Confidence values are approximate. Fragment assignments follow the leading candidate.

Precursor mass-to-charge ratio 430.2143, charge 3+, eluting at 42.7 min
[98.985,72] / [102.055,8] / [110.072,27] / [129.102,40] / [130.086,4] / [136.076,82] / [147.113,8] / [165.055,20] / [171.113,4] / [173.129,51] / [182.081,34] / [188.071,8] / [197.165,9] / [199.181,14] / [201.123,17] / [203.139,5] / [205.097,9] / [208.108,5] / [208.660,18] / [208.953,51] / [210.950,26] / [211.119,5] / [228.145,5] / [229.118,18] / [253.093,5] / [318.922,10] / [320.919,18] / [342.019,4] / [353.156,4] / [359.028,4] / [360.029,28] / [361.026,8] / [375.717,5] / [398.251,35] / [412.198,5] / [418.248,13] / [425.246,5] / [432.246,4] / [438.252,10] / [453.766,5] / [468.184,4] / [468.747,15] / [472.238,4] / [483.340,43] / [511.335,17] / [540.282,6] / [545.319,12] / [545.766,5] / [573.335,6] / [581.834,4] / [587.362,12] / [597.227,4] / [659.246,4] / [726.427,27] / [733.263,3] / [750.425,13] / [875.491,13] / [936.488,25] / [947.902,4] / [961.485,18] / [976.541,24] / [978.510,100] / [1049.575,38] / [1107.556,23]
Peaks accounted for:
102.055,immonium E
110.072,immonium H
136.076,immonium Y
182.081,y1
211.119,b2-NH3
228.145,b2
353.156,int. TNH
398.251,b4
432.246,b8^2
468.184,int. TNHD
483.340,a5
511.335,b5
545.766,b10-NH3^2
659.246,y5-H2O
726.427,b7
961.485,b9-NH3
978.510,b9
1107.556,b10
Best match: ARIGITNHDEY
ID confidence: very high, 99%
Calculated mass: 1287.6208 Da; Mass error: +0.2 ppm; Share of listed intensity explained: 39%; Backbone bonds with an ion: 7 of 10; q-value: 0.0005; Organism: Homo sapiens; Observed mass: 1287.621 Da

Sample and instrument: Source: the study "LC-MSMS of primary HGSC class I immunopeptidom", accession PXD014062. The sample was taken from Homo sapiens. Tumor homogenized in CHAPS lysis buffer; MHC class I peptides immunoprecipitated with W6/32 antibody beads, dried; nano-LC C18 56-min gradient on Q Exactive HF, data-dependent top-20 MS/MS. Experimental condition: material: ovarian tumor tissue; clinical group: high-grade serous ovarian carcinoma; extract: MHC class I immunoprecipitated peptides (W6/32). Measurement was carried out with no protease digestion. Instrument: Q Exactive HF.